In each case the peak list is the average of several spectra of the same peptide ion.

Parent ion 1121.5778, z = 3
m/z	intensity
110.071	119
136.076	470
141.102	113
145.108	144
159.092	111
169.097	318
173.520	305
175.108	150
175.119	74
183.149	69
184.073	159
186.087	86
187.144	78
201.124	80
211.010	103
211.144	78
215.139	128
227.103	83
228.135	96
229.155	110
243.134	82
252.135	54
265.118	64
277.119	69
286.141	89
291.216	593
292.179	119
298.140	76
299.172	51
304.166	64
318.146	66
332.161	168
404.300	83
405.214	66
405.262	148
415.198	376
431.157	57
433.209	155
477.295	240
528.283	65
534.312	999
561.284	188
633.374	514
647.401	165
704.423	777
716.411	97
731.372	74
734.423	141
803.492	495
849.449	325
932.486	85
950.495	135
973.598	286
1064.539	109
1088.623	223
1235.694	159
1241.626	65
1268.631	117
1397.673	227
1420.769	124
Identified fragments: 291.216 (y1), 477.295 (y2), 647.401 (y4), 704.423 (y5), 803.492 (y6), 973.598 (y8), 1088.623 (y9), 1235.694 (y10), 1420.769 (y12), 292.179 (b1), 405.262 (b2), 633.374 (b4), 734.423 (b5), 849.449 (b6), 950.495 (b7), 1064.539 (b8), 1268.631 (b10), 1397.673 (b11), 716.411 (b5-H2O), 932.486 (b7-H2O), 141.102 (internal PA-CO), 169.097 (internal PA), 186.087 (internal GQ), 187.144 (internal TL-CO), 201.124 (internal VT), 215.139 (internal TL), 227.103 (internal EP), 228.135 (internal GLG), 243.134 (internal IE), 265.118 (internal YT), 277.119 (internal FE), 286.141 (internal DGI), 298.140 (internal EPA), 299.172 (internal LGQ), 332.161 (internal PAY), 433.209 (internal PAYT), 136.076 (immonium Y), 159.092 (immonium W), 145.108 (intact tag)
Match: [iTRAQ4plex]-FIEVTDTNGFEPAYTLGQFDGIVGLGWK[iTRAQ4plex]
Match probability: 0.99
Runners-up: none
Elemental formula: C152[13C]6H232N34[15N]2O45 | Calculated mass: 3361.7114 Da | Intensity explained: 69% | Cleavages seen: 18 of 27 | Source protein: Plasmepsin I (PMI, Q7KQM4) | Protein positions: 225-252 | Order not shown by the fragments: E3-V4, G9-F10, P12-L16, G17-Q18, G21-I22, L25-G26

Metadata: Taxon: Plasmodium falciparum. Acquired with HCD fragmentation.